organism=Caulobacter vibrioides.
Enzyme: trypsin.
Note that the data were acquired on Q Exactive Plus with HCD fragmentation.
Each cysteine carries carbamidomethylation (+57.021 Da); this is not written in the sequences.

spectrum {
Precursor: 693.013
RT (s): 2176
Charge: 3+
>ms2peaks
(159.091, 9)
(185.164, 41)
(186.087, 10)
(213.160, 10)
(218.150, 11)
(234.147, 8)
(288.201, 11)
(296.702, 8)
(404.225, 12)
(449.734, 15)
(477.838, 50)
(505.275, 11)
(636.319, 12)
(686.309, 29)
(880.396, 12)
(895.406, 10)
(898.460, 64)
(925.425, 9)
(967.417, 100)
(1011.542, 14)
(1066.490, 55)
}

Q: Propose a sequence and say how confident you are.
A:
#1 LVKGEGEGQIVSEDMTWAK (99%)

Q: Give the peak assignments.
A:
imm. W	159.091
a2	185.164
internal GQ	186.087
b2	213.160
y2	218.150
y3	404.225
b9^2+	449.734
y4	505.275
y5	636.319
b9	898.460
y8	967.417
b10	1011.542
y9	1066.490

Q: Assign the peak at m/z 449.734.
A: m/z 449.734 corresponds to b9^2+, i.e. the first 9 residues (LVKGEGEGQ), charge 2+.

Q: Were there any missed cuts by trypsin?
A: 1: after K3.

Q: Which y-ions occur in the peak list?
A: y2, y3, y4, y5, y8 and y9.

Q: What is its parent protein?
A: Penicillin-binding protein 1A (pbpY, A0A0H3C958), residues 370 to 388.